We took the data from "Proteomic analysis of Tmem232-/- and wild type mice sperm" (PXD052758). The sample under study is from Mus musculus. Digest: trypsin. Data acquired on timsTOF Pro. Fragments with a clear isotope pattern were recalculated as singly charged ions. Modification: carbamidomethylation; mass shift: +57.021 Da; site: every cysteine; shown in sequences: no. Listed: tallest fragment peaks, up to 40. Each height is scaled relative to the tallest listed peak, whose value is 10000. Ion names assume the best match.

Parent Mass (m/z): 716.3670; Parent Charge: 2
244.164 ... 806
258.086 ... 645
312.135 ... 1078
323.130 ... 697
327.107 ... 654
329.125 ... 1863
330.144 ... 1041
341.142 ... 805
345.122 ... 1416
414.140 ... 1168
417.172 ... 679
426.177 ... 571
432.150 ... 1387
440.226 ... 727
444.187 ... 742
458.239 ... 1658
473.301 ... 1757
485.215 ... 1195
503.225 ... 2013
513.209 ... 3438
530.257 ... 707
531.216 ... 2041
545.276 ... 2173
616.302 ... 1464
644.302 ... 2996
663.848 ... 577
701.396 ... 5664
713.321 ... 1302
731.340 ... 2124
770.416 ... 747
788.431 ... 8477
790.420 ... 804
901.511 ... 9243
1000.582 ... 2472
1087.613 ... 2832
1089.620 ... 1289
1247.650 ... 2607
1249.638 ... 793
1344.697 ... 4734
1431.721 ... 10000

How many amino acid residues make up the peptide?
A total of 13 residues.

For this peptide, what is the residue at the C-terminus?
Residue: lysine (K).

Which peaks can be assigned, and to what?
244.164 y2 +PK; 473.301 y4 +TK; 701.396 y6 +PM; 788.431 y7 +S; 901.511 y8 +L; 1000.582 y9 +V; 1087.613 y10 +S; 1247.650 y11 +C; 1344.697 y12 +P; 345.122 b3 +SPC; 432.150 b4 +S; 531.216 b5 +V; 644.302 b6 +L; 731.340 b7 +S; 770.416 y7-H2O; 663.848 y12-H2O(2+); 327.107 b3-H2O; 414.140 b4-H2O; 513.209 b5-H2O; 713.321 b7-H2O; 503.225 a5; 1431.721 p; 312.135 internal PMT-H2O; 330.144 internal PMT; 444.187 internal PCSV; 458.239 internal PMTK

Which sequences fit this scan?
1. SPCSVLSPMTKPK, probability 0.99

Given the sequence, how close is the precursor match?
The calculated value is m/z 716.3704, and the resulting error is -4.7 ppm.